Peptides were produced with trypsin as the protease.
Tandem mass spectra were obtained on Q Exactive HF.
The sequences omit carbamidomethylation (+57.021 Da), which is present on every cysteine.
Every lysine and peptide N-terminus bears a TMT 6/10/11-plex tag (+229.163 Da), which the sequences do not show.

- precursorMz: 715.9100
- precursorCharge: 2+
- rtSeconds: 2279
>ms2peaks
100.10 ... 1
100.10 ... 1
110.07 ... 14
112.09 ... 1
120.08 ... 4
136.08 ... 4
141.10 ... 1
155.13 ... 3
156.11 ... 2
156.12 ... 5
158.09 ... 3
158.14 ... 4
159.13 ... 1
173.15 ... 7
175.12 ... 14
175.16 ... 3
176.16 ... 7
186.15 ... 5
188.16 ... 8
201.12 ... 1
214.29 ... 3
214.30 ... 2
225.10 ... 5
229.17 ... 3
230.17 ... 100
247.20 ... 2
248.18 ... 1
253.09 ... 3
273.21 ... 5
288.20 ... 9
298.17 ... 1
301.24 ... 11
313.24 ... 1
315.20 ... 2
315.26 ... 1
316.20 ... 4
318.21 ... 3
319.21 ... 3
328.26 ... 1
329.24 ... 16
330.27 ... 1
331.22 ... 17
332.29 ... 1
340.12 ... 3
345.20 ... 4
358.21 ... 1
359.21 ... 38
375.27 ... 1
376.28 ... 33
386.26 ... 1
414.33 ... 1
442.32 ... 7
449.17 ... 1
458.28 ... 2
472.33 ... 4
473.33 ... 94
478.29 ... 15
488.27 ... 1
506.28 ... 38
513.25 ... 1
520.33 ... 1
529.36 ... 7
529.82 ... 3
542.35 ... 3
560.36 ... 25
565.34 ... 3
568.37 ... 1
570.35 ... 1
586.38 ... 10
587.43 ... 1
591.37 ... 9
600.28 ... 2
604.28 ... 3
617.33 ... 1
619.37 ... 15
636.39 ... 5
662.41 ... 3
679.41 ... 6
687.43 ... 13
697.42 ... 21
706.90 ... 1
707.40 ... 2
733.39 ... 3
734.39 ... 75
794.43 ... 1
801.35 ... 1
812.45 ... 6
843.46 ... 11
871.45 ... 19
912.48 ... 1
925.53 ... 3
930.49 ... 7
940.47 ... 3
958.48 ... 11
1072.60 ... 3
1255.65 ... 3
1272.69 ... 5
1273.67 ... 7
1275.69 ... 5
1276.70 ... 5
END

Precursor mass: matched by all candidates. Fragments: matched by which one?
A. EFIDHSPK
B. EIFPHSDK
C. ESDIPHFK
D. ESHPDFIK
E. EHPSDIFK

Choice A (EFIDHSPK).

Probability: 0.99
Fragment annotation: y1 (376.28); y2 (473.33); y3 (560.36); y4 (697.42); y5 (812.45); y6 (925.53); y7 (1072.60); b1 (359.21); b2 (506.28); b3 (619.37); b4 (734.39); b5 (871.45); b6 (958.48); y3-H2O (542.35); y4-H2O (679.41); y5-H2O (794.43); b2-H2O (488.27); b6-H2O (940.47); a1 (331.22); a2 (478.29); a3 (591.37); a5 (843.46); a6 (930.49); prec-H2O 2+ (706.90); internal HS (225.10); internal DH (253.09); internal DHS (340.12); internal FIDH (513.25); imm(H) (110.07); imm(F) (120.08); tag ion (230.17); prec-H2O 2+ isotope (707.40)